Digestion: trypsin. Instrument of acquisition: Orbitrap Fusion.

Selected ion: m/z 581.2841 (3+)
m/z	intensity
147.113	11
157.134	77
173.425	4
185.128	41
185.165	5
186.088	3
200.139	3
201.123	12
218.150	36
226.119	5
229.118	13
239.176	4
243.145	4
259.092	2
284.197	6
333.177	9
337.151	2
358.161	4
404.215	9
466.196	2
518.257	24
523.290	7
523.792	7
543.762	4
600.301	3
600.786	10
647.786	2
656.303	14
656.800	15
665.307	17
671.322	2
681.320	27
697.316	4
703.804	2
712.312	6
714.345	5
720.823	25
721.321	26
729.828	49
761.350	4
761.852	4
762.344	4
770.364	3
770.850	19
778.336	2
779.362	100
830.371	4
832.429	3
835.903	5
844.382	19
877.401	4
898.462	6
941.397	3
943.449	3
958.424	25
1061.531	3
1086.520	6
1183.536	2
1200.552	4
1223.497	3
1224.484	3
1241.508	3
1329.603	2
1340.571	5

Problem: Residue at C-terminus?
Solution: It is lysine (K).

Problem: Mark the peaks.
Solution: y1 = 147.113 | y2 = 218.150 | y3 = 333.177 | y4 = 404.215 | y5 = 518.257 | y6 = 681.320 | y7 = 844.382 | y8 = 958.424 | y9 = 1086.520 | y9++ = 543.762 | y10++ = 600.786 | y11 = 1329.603 | y11++ = 665.307 | y12++ = 729.828 | y13++ = 779.362 | y14++ = 835.903 | b2 = 185.128 | b3 = 284.197 | b8 = 898.462 | b9 = 1061.531 | y2-H2O = 200.139 | y2-NH3 = 201.123 | y8-NH3 = 941.397 | y10-NH3 = 1183.536 | y11-H2O++ = 656.303 | y12-H2O++ = 720.823 | y12-NH3++ = 721.321 | y13-H2O++ = 770.364 | y13-NH3++ = 770.850 | a2 = 157.134 | internal NA = 186.088 | internal VE = 229.118 | internal NK = 243.145 | internal EE = 259.092 | internal VEE = 358.161 | y11-H2O++ isotope = 656.800

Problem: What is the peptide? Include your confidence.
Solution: ALVEENKNYYNADAK [firm, 99%]

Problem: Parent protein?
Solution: Membrane protein insertase, YidC/Oxa1 family (CLOSTASPAR_00102, C0CT07, [Clostridium] asparagiforme), residues 374 to 388.

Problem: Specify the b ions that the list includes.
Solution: b2, b3, b8 and b9.

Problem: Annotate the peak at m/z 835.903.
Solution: m/z 835.903 is due to y14++, that is, the last 14 residues (LVEENKNYYNADAK), charge 2+.

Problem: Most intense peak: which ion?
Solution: The ion y13++ accounts for m/z 779.362: the last 13 residues (VEENKNYYNADAK), charge 2+.